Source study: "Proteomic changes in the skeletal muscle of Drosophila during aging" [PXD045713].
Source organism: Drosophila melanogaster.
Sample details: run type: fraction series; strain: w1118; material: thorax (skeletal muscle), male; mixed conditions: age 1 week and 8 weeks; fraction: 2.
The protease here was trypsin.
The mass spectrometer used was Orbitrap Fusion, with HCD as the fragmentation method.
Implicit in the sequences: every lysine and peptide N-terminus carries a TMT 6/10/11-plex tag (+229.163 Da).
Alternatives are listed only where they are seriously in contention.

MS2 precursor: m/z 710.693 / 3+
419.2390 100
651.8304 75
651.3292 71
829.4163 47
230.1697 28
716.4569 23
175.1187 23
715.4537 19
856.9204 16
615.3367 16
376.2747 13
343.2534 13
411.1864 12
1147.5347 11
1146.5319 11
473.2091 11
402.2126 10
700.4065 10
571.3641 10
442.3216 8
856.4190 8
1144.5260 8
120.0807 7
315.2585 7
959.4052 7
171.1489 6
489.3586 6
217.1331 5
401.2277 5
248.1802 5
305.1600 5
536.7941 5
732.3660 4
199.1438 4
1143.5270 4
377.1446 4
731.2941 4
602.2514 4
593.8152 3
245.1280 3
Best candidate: LVEEESRNDPPTDPFR [secure, 99%]
Mods: only the fixed ones
Chemical formula: C89[13C]4H145N24[15N]O32
Calculated monoisotopic mass: 2129.0592 Da
Matched intensity: 74%
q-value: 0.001
Taxon: Drosophila melanogaster
Measured neutral mass: 2129.057 Da
Peaks accounted for: 120.0807 imm F; 175.1187 y1; 217.1331 PF-CO internal; 230.1697 tag ion; 245.1280 PF internal; 305.1600 y2-NH3; 315.2585 a1; 343.2534 b1; 401.2277 y3-H2O; 402.2126 y3-NH3; 411.1864 DPPT internal; 419.2390 y3; 442.3216 b2; 473.2091 SRND internal; 536.7941 b7++; 571.3641 b3; 593.8152 b8++; 651.3292 b9++; 651.8304 b9++ 13C; 700.4065 b4; 732.3660 y6; 829.4163 y7; 856.4190 b13++